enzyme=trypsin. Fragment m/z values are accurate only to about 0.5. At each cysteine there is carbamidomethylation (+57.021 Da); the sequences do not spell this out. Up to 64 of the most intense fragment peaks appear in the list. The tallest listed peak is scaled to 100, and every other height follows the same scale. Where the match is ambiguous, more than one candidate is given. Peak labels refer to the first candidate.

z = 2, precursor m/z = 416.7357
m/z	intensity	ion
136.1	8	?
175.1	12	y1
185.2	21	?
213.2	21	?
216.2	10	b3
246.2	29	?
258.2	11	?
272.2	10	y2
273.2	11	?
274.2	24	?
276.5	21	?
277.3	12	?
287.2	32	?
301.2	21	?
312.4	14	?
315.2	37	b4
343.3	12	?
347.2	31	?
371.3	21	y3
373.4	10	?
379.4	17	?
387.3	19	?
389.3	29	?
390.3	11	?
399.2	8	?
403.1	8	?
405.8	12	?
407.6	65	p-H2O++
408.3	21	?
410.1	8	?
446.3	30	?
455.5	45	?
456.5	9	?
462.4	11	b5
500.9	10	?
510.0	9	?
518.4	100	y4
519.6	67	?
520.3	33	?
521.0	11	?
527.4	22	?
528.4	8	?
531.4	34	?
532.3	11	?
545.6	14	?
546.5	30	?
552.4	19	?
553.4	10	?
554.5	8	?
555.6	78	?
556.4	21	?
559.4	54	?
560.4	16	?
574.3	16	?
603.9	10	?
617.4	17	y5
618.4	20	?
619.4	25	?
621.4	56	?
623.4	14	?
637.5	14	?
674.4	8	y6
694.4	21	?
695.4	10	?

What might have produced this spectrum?
TGGVFVPR
Assignment confidence: fairly high

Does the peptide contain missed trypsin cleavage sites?
Count: 0.